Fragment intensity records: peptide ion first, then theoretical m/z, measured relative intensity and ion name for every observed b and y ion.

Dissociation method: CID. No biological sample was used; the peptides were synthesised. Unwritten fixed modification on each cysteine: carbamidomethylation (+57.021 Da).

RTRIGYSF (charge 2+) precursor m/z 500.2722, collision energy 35
166.09	26	y1
253.12	37	y2
258.16	3	b2
292.68	5	b5(2+)
374.22	11	b6(2+)
414.26	32	b3
416.18	3	y3
417.73	100	b7(2+)
422.22	3	y7(2+)
586.29	5	y5
742.39	5	y6
834.46	5	b7
843.44	18	y7

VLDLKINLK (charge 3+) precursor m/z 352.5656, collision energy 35
147.11	1	y1
213.16	18	b2
308.21	2	y5(2+)
328.19	22	b3
364.76	67	y6(2+)
422.27	100	y7(2+)
478.81	70	y8(2+)
487.32	5	y4
615.42	1	y5

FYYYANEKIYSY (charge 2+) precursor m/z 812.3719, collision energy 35
269.11	38	y2
311.14	22	b2
432.18	23	y3
474.20	30	b3
545.26	11	y4
596.79	6	b9(2+)
637.27	9	b4
657.31	23	y10(2+)
673.36	27	y5
678.32	10	b10(2+)
708.30	37	b5
721.83	38	b11(2+)
738.84	2	y11(2+)
802.40	9	y6
822.35	3	b6
916.44	46	y7
951.39	17	b7
987.48	45	y8
1079.48	13	b8
1150.54	44	y9
1192.57	83	b9
1313.60	35	y10
1355.63	100	b10
1442.66	13	b11

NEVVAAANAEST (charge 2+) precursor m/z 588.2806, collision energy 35
207.10	10	y2
244.09	21	b2
336.14	6	y3
343.16	66	b3
407.18	17	y4
442.23	86	b4
513.27	76	b5
521.22	87	y5
592.26	2	y6
655.34	78	b7
663.29	67	y7
734.33	100	y8
769.38	31	b8
833.40	39	y9
840.42	16	b9
932.47	10	y10
969.46	44	b10
1056.50	17	b11

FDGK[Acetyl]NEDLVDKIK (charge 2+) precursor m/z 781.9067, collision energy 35
260.20	4	y2
263.10	2	b2
388.29	11	y3
481.22	1	b8(2+)
490.23	5	b4
503.32	11	y4
537.30	1	y9(2+)
588.26	1	b10(2+)
602.39	8	y5
604.27	3	b5
622.35	4	y10(2+)
650.86	100	y11(2+)
652.31	4	b11(2+)
708.37	8	y12(2+)
715.47	23	y6
733.32	6	b6
830.50	19	y7
848.34	11	b7
959.54	12	y8
961.43	3	b8
1060.49	7	b9
1073.58	37	y9
1175.52	14	b10
1243.69	8	y10
1300.71	3	y11
1303.62	5	b11
1415.74	5	y12
1416.70	14	b12

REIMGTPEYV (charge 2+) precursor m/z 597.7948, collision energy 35
281.15	12	y2
399.24	8	b3
410.19	2	y3
457.72	6	b8(2+)
507.24	72	y4
530.28	65	b4
539.26	100	b9(2+)
587.30	3	b5
608.29	2	y5
665.31	6	y6
688.34	79	b6
796.35	5	y7
914.44	36	b8
1077.50	7	b9

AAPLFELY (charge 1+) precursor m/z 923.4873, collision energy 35
353.22	1	b4
500.29	8	b5
571.28	3	y4
629.33	28	b6
742.41	100	b7
781.41	78	y6

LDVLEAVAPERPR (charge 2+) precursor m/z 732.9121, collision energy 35
272.17	7	y2
328.19	4	b3
363.21	2	y6(2+)
412.74	2	y7(2+)
428.27	11	y3
441.27	2	b4
448.26	11	y8(2+)
512.78	3	y9(2+)
557.32	3	y4
569.32	4	y10(2+)
570.31	3	b5
597.33	2	b11(2+)
618.86	100	y11(2+)
641.35	6	b6
654.37	16	y5
676.37	4	y12(2+)
725.41	12	y6
740.42	2	b7
811.46	4	b8
824.47	6	y7
895.51	6	y8
1024.55	4	y9
1037.55	2	b10
1137.64	1	y10
1193.65	6	b11
1290.71	2	b12

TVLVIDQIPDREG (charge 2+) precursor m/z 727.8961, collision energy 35
314.21	5	b3
361.18	3	y3
413.28	10	b4
476.21	3	y4
521.76	2	y9(2+)
526.36	6	b5
571.30	2	y10(2+)
573.26	100	y5
625.86	6	b11(2+)
627.84	15	y11(2+)
641.39	6	b6
677.37	2	y12(2+)
686.35	10	y6
690.38	22	b12(2+)
769.45	10	b7
814.41	8	y7
882.53	57	b8
929.43	19	y8
979.58	3	b9
1042.52	18	y9
1094.61	1	b10
1141.58	7	y10
1250.71	3	b11
1254.67	4	y11

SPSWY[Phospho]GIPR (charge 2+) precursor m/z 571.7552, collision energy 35
175.12	2	y1
185.09	6	b2
272.12	45	b3
385.26	3	y3
442.28	28	y4
458.20	7	b4
479.71	100	y7(2+)
528.24	31	y8(2+)
685.31	59	y5
701.23	11	b5
758.25	2	b6
871.34	47	b7
958.42	33	y7
968.39	2	b8